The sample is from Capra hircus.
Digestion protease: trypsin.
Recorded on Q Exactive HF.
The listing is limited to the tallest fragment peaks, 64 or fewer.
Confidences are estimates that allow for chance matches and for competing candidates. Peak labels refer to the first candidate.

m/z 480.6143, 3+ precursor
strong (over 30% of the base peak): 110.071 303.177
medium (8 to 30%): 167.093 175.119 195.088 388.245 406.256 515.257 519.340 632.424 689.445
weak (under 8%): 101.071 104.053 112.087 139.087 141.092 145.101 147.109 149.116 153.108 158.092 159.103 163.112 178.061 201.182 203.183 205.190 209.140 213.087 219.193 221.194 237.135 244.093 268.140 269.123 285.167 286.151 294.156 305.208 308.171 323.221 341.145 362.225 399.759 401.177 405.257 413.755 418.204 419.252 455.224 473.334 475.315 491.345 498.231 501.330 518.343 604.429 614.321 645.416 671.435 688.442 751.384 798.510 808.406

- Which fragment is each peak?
  imm Q: 101.07
imm H: 110.07
imm R-NH3: 112.09
y_1-NH3: 158.09
int GH-CO: 167.09
y_1: 175.12
int GH: 195.09
int HV-CO: 209.14
int PD: 213.09
int HV: 237.14
int DQ: 244.09
y_2-H2O: 285.17
y_2-NH3: 286.15
int GHV: 294.16
y_2: 303.18
int IGH: 308.17
int PDQ: 341.15
y_3-NH3: 401.18
b_1: 406.26
b_5++: 413.76
y_3: 418.20
a_2: 491.35
y_4-NH3: 498.23
b_2-H2O: 501.33
y_4: 515.26
b_2: 519.34
a_3: 604.43
y_5: 614.32
b_3: 632.42
b_4-H2O: 671.44
b_4: 689.45
y_6: 751.38
y_7: 808.41

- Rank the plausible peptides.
  (+304.21)-TLIGHVPDQR (confidence 99%)

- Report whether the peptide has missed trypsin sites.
  None were missed.